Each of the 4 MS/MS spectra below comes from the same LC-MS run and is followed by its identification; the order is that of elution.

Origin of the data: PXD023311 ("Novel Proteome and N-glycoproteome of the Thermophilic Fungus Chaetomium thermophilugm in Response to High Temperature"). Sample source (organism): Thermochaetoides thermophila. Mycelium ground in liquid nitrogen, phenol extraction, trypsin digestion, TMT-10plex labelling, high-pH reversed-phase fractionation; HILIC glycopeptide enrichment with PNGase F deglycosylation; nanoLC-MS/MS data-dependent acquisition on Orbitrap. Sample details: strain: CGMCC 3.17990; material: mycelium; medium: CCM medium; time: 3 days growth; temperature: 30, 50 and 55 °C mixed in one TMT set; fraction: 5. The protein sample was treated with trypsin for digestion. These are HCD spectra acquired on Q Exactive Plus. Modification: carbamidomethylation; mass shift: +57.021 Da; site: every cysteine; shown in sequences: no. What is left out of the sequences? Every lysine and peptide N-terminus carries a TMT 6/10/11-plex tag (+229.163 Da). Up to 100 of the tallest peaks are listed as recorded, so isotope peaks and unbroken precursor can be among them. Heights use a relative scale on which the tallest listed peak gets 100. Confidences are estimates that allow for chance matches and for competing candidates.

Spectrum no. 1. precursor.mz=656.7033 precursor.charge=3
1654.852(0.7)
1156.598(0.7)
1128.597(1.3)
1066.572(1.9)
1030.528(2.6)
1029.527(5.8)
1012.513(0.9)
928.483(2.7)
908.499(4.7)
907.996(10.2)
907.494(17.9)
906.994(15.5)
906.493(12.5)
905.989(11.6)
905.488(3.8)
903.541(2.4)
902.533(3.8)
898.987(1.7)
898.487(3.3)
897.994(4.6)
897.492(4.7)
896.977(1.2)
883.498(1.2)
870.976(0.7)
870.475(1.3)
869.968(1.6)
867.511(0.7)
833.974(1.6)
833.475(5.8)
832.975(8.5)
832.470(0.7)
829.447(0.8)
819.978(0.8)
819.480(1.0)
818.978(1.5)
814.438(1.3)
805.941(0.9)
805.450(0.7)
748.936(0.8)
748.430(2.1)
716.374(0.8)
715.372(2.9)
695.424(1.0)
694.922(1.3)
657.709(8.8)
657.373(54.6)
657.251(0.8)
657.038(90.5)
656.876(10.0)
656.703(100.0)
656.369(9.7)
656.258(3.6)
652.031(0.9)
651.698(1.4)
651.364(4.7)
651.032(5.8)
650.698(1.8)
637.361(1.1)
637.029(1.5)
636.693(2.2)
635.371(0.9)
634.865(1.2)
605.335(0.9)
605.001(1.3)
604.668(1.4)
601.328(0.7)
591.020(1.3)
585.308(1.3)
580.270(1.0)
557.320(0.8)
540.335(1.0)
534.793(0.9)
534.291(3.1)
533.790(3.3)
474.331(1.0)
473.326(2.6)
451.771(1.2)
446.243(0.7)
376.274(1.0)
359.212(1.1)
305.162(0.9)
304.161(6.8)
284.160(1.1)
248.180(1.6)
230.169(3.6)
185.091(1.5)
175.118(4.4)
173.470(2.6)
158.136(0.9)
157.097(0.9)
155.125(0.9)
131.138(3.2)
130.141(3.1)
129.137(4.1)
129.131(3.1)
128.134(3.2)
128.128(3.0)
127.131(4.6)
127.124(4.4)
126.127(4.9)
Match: EKADKEFEER
Confidence: 0.98
Other possibilities: none
PTMs: only the fixed ones
Protein match: PRKR-interacting protein 1 (CTHT_0002440, G0RZC1)
Residues whose order the peaks leave open: K2-D4, K5-E6, F7-E8
Ions assigned:
- 175.118: y1+ +R
- 304.161: y2+ +E
- 580.270: y4+ +FE
- 1066.572: y6+ +KE
- 533.790: y6++
- 805.450: y9++ +KAD
- 359.212: b1+ +E
- 902.533: b4+ +KAD
- 451.771: b4++
- 694.922: b6++ +KE
- 832.975: b8++ +FE
- 897.492: b9++ +E
- 650.698: precursor-H2O+++
- 651.032: precursor-NH3+++
- 656.703: precursor+++
- 230.169: intact tag
- 126.127: tag reporter
- 127.124: tag reporter
- 127.131: tag reporter
- 128.128: tag reporter
- 128.134: tag reporter
- 129.131: tag reporter
- 129.137: tag reporter
- 130.141: tag reporter
- 131.138: tag reporter
- 305.162: y2+ isotope
- 534.291: y6++ isotope
- 534.793: y6++ 2nd isotope
- 651.364: precursor-NH3+++ isotope
- 651.698: precursor-NH3+++ 2nd isotope
- 652.031: precursor-NH3+++ 3rd isotope
- 657.038: precursor+++ isotope
- 657.373: precursor+++ 2nd isotope
- 657.709: precursor+++ 3rd isotope
- 695.424: b6++ isotope
- 833.475: b8++ isotope
- 833.974: b8++ 2nd isotope
- 897.994: b9++ isotope
- 903.541: b4+ isotope

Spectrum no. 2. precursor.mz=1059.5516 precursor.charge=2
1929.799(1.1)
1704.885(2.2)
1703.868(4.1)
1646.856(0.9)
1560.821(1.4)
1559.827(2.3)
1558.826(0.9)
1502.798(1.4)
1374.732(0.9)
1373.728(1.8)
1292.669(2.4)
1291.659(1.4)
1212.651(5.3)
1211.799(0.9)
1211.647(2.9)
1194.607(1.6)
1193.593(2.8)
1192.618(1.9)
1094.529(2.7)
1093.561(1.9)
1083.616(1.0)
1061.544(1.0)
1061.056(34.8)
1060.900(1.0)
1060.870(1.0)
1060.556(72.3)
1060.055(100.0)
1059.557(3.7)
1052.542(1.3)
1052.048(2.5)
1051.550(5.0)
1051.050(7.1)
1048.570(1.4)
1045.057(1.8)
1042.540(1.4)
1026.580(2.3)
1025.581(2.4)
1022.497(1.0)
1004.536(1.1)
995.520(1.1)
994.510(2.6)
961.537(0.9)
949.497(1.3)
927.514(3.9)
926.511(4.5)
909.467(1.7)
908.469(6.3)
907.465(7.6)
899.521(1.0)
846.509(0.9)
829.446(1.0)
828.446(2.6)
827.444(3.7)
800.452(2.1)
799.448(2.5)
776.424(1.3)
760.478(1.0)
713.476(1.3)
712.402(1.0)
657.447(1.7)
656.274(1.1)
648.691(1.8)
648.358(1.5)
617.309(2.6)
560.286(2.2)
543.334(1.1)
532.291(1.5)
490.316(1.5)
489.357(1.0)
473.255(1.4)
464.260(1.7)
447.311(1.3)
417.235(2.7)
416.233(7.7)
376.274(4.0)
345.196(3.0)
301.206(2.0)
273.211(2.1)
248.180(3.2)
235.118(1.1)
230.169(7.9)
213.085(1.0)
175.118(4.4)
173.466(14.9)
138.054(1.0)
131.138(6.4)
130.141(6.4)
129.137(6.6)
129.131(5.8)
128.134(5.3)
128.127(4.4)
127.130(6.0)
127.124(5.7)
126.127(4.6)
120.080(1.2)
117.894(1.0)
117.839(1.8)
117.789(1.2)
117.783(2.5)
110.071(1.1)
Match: ADGSGPIVVADMSSNILSR
Confidence: 0.99
Other possibilities: none
PTMs: only the fixed ones
Protein match: phosphoserine transaminase (CTHT_0028130, G0S7H2)
Residues whose order the peaks leave open: P6-I7, S13-S18
Ions assigned:
- 175.118: y1+ +R
- 776.424: y7+
- 907.465: y8+ +M
- 1022.497: y9+ +D
- 1291.659: y12+ +VVA
- 1558.826: y15+ +GPI
- 301.206: b1+ +A
- 416.233: b2+ +D
- 473.255: b3+ +G
- 560.286: b4+ +S
- 617.309: b5+ +G
- 827.444: b7+ +PI
- 926.511: b8+ +V
- 1025.581: b9+ +V
- 1211.647: b11+ +AD
- 273.211: a1+
- 532.291: a4+
- 799.448: a7+
- 1051.050: precursor-NH3++
- 1059.557: precursor++
- 230.169: intact tag
- 126.127: tag reporter
- 127.124: tag reporter
- 127.130: tag reporter
- 128.127: tag reporter
- 128.134: tag reporter
- 129.131: tag reporter
- 129.137: tag reporter
- 130.141: tag reporter
- 131.138: tag reporter
- 417.235: b2+ isotope
- 800.452: a7+ isotope
- 828.446: b7+ isotope
- 829.446: b7+ 2nd isotope
- 908.469: y8+ isotope
- 909.467: y8+ 2nd isotope
- 927.514: b8+ isotope
- 1026.580: b9+ isotope
- 1051.550: precursor-NH3++ isotope
- 1052.048: precursor-NH3++ 2nd isotope
- 1052.542: precursor-NH3++ 3rd isotope

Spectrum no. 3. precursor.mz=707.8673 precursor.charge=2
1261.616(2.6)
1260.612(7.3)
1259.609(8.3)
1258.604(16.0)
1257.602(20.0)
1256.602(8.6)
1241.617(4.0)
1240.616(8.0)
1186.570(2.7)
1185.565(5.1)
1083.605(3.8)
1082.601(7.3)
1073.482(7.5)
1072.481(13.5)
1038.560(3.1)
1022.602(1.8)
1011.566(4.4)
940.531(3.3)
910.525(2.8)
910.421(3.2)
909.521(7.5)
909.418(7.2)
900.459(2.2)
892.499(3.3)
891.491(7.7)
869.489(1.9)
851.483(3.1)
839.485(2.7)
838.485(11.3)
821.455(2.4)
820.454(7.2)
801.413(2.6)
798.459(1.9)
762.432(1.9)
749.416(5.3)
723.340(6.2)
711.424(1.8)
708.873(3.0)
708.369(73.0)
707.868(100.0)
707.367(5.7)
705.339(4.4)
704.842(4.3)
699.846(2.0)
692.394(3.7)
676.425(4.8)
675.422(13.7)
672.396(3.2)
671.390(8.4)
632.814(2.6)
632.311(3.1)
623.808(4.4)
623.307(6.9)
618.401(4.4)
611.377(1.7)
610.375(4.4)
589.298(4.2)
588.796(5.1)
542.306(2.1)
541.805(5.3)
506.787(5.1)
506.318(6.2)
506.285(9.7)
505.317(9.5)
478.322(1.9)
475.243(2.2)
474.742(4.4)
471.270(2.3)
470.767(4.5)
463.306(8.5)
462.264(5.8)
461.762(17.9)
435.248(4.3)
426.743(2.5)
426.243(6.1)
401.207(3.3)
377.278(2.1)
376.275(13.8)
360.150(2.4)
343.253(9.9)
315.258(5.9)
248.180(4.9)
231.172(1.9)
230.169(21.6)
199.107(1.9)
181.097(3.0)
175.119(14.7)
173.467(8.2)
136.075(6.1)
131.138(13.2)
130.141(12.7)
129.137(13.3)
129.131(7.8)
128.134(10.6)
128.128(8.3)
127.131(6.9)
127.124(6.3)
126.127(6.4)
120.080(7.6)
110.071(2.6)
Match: LYWGAAFSDR
Confidence: 0.99
Other possibilities: none
PTMs: only the fixed ones
Protein match: Putative voltage-gated protein (CTHT_0063760, G0SEH4)
Residues whose order the peaks leave open: S8-D9
Ions assigned:
- 175.119: y1+ +R
- 723.340: y7+
- 909.418: y8+ +W
- 1072.481: y9+ +Y
- 343.253: b1+ +L
- 692.394: b3+ +YW
- 749.416: b4+ +G
- 820.454: b5+ +A
- 891.491: b6+ +A
- 1038.560: b7+ +F
- 1240.616: b9+ +SD
- 360.150: y3-NH3+
- 315.258: a1+
- 478.322: a2+
- 707.868: precursor++
- 120.080: imm(F)
- 136.075: imm(Y)
- 230.169: intact tag
- 126.127: tag reporter
- 127.124: tag reporter
- 127.131: tag reporter
- 128.128: tag reporter
- 128.134: tag reporter
- 129.131: tag reporter
- 129.137: tag reporter
- 130.141: tag reporter
- 131.138: tag reporter
- 231.172: intact tag isotope
- 708.369: precursor++ isotope
- 708.873: precursor++ 2nd isotope
- 821.455: b5+ isotope
- 892.499: b6+ isotope
- 910.421: y8+ isotope
- 1073.482: y9+ isotope
- 1241.617: b9+ isotope

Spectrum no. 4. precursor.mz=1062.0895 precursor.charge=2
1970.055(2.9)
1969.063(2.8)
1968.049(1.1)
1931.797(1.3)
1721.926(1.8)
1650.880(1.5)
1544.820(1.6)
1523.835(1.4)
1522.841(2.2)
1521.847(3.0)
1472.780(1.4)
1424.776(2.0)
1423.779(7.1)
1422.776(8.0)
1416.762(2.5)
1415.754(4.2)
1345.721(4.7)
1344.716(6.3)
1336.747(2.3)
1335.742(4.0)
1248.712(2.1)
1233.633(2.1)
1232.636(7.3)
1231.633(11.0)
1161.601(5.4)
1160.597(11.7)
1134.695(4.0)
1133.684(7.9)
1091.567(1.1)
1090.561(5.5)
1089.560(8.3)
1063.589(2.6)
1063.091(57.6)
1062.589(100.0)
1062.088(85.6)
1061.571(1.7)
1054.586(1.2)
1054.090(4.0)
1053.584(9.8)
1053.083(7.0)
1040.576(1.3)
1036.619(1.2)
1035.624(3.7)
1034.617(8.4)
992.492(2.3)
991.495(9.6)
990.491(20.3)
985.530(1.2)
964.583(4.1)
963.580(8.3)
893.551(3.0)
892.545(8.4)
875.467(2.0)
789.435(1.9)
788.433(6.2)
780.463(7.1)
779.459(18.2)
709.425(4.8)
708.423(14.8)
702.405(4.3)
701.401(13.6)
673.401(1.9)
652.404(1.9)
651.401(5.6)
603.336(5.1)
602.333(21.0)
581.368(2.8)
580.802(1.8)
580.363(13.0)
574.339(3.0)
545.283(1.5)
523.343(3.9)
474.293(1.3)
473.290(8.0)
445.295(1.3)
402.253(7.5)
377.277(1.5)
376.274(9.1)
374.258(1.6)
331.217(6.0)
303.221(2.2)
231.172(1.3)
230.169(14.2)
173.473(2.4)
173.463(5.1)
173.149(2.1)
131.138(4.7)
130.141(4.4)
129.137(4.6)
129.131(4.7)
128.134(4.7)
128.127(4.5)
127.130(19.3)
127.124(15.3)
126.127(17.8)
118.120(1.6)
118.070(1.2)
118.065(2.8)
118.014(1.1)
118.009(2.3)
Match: TAAEVSSDVAAIAGAGFK
Confidence: 0.99
Other possibilities: none
PTMs: only the fixed ones
Protein match: Probable beta-glucosidase btgE (CTHT_0059730, G0SEU4)
Residues whose order the peaks leave open: none
Ions assigned:
- 376.274: y1+ +K
- 523.343: y2+ +F
- 580.363: y3+ +G
- 651.401: y4+ +A
- 708.423: y5+ +G
- 779.459: y6+ +A
- 892.545: y7+ +I
- 963.580: y8+ +A
- 1034.617: y9+ +A
- 1133.684: y10+ +V
- 1248.712: y11+ +D
- 1335.742: y12+ +S
- 1422.776: y13+ +S
- 1521.847: y14+ +V
- 1650.880: y15+ +E
- 1721.926: y16+ +A
- 331.217: b1+ +T
- 402.253: b2+ +A
- 473.290: b3+ +A
- 602.333: b4+ +E
- 701.401: b5+ +V
- 788.433: b6+ +S
- 875.467: b7+ +S
- 990.491: b8+ +D
- 1089.560: b9+ +V
- 1160.597: b10+ +A
- 1231.633: b11+ +A
- 1344.716: b12+ +I
- 1415.754: b13+ +A
- 1472.780: b14+ +G
- 303.221: a1+
- 374.258: a2+
- 445.295: a3+
- 574.339: a4+
- 1061.571: a9+
- 1053.083: precursor-H2O++
- 1053.584: precursor-NH3++
- 1062.088: precursor++
- 230.169: intact tag
- 126.127: tag reporter
- 127.124: tag reporter
- 127.130: tag reporter
- 128.127: tag reporter
- 128.134: tag reporter
- 129.131: tag reporter
- 129.137: tag reporter
- 130.141: tag reporter
- 131.138: tag reporter
- 231.172: intact tag isotope
- 377.277: y1+ isotope
- 474.293: b3+ isotope
- 581.368: y3+ isotope
- 603.336: b4+ isotope
- 652.404: y4+ isotope
- 702.405: b5+ isotope
- 709.425: y5+ isotope
- 780.463: y6+ isotope
- 789.435: b6+ isotope
- 893.551: y7+ isotope
- 964.583: y8+ isotope
- 991.495: b8+ isotope
- 992.492: b8+ 2nd isotope
- 1035.624: y9+ isotope
- 1036.619: y9+ 2nd isotope
- 1054.090: precursor-NH3++ isotope
- 1054.586: precursor-NH3++ 2nd isotope
- 1062.589: precursor++ isotope
- 1063.091: precursor++ 2nd isotope
- 1063.589: precursor++ 3rd isotope
- 1090.561: b9+ isotope
- 1091.567: b9+ 2nd isotope
- 1134.695: y10+ isotope
- 1161.601: b10+ isotope
- 1232.636: b11+ isotope
- 1233.633: b11+ 2nd isotope
- 1336.747: y12+ isotope
- 1345.721: b12+ isotope
- 1416.762: b13+ isotope
- 1423.779: y13+ isotope
- 1424.776: y13+ 2nd isotope
- 1522.841: y14+ isotope
- 1523.835: y14+ 2nd isotope